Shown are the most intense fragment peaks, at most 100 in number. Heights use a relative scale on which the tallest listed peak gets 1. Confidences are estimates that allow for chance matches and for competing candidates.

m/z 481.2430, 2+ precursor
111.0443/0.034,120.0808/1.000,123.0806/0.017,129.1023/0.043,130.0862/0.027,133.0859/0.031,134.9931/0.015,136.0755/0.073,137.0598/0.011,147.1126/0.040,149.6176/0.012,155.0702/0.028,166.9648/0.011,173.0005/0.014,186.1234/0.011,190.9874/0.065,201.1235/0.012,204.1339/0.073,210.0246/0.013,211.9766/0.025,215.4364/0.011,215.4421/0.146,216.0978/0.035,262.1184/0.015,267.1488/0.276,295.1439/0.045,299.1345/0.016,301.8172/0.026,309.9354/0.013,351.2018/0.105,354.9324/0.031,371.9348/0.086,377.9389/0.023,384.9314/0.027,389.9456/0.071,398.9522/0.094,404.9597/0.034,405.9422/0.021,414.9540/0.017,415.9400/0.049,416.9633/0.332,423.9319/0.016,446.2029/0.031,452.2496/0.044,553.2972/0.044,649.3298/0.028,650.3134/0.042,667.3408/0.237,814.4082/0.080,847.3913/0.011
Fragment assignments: 120.0808 = imm F | 267.1488 = a2 | 667.3408 = y6 | 351.2018 = y3 | 814.4082 = y7 | 204.1339 = y2 | 295.1439 = b2 | 553.2972 = y5 | 452.2496 = y4 | 129.1023 = y1-H2O | 650.3134 = y6-NH3 | 147.1126 = y1 | 216.0978 = int(NT) | 649.3298 = y6-H2O | 130.0862 = y1-NH3 | 262.1184 = int(FN) | 186.1234 = y2-H2O
Suggested sequence: FFNTTFGK
Certainty: secure, 99%
Competing matches: none in contention
Chemical formula: C47H64N10O12
Monoisotopic mass: 960.4705 Da
Precursor error: +1.0 ppm
Bonds covered: 7 of 7
Protein match: Slr1944 protein (slr1944, P74506)
Taxon: Synechocystis sp.
Precursor neutral mass: 960.471 Da

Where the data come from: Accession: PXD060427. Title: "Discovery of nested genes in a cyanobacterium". Source organism: Synechocystis sp. PCC 6803. The sample: strain: PCC 6803 wild type; material: cells; genotype: wild type carrying rhamnose-inducible FLAG-tagged protein plasmid; medium: CD medium, high-density cultivation; time: 24 h after rhamnose induction; extract: anti-FLAG co-immunoprecipitation eluate. Enzymatic digestion was performed using trypsin. The peptides were measured on Q Exactive HF. The peak lists were processed by MaxQuant, which moves fragments of known charge to their 1+ m/z.